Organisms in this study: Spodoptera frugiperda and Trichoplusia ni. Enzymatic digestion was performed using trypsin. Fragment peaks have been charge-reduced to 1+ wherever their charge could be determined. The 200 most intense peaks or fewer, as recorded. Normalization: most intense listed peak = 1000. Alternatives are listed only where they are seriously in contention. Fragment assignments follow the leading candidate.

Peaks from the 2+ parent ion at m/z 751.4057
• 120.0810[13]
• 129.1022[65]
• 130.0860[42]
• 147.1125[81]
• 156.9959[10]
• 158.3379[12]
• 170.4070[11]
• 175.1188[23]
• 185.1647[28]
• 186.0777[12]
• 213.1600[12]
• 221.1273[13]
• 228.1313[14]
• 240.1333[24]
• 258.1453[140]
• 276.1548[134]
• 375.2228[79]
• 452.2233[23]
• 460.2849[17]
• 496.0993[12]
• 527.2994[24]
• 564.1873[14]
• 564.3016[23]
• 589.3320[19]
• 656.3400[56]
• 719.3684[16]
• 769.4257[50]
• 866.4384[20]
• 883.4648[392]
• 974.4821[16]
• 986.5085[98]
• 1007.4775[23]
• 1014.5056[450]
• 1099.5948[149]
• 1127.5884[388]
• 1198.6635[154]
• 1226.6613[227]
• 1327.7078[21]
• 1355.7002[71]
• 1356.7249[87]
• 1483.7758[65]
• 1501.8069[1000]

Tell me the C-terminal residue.
The residue is lysine (K).

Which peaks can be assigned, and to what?
147.1125 (y1) | 276.1548 (y2) | 375.2228 (y3) | 527.2994 (b4) | 656.3400 (b5) | 769.4257 (b6) | 883.4648 (b7) | 1014.5056 (b8) | 1127.5884 (b9) | 564.3016 (b9++) | 1226.6613 (b10) | 1355.7002 (b11) | 129.1022 (y1-H2O) | 130.0860 (y1-NH3) | 258.1453 (y2-H2O) | 1327.7078 (y11-H2O) | 866.4384 (b7-NH3) | 986.5085 (a8) | 1099.5948 (a9) | 1198.6635 (a10) | 1501.8069 (prec) | 185.1647 (LV-CO internal) | 213.1600 (LV internal)

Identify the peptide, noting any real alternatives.
1. RLQEELNMLVEK, 99%

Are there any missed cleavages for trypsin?
1, located after R1.

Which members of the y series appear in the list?
y1, y2 and y3.

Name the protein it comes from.
26S proteasome non-ATPase regulatory subunit 2 (LOC118269022, A0A2H1VIA1, Spodoptera frugiperda), residues 31 to 42; it is shared, with other genes numbering 1.